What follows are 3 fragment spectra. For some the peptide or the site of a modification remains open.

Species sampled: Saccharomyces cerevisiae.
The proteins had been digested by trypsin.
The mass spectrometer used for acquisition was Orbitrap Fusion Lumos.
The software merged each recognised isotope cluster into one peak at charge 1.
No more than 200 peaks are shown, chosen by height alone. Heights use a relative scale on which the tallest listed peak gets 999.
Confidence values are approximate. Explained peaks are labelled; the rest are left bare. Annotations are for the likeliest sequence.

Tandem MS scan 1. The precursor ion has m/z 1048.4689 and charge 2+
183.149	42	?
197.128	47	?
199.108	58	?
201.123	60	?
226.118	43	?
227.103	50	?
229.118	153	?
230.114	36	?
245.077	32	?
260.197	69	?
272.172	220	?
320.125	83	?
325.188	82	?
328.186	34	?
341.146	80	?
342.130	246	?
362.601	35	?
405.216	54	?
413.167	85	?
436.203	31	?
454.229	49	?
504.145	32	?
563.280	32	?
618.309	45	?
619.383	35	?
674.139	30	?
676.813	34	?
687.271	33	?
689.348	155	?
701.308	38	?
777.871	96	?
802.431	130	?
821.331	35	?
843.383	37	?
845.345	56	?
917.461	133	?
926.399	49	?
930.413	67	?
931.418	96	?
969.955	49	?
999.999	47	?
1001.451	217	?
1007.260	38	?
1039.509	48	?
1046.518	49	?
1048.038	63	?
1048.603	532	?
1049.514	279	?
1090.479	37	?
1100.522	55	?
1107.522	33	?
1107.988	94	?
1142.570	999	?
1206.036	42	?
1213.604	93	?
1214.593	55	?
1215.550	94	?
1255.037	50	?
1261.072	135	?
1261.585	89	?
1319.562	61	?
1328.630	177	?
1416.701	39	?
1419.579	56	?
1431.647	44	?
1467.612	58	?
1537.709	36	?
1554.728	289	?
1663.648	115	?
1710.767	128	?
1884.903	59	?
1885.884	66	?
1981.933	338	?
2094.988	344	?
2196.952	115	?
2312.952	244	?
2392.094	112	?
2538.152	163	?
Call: none found

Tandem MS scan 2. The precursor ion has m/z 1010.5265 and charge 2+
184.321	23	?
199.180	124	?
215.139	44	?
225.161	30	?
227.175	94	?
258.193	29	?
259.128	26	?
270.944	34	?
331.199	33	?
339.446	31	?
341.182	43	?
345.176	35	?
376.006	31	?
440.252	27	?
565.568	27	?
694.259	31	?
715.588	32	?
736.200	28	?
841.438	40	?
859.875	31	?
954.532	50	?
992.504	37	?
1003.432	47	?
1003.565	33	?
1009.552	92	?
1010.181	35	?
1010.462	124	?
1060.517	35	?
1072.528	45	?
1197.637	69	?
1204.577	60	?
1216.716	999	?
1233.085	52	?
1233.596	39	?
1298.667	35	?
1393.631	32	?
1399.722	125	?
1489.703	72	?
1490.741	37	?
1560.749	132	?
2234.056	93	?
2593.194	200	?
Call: no confident match

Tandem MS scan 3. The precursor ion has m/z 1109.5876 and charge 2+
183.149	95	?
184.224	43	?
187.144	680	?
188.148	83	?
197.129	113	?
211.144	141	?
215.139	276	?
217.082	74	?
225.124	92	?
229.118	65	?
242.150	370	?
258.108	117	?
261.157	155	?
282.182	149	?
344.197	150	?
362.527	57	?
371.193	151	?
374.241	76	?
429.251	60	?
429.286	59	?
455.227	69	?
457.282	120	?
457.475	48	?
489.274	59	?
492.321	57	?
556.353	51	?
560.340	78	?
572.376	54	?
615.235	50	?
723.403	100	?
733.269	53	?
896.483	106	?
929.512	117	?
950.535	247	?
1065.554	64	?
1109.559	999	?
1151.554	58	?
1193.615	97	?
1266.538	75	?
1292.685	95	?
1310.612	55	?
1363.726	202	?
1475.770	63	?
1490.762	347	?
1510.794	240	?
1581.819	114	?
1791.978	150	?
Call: unknown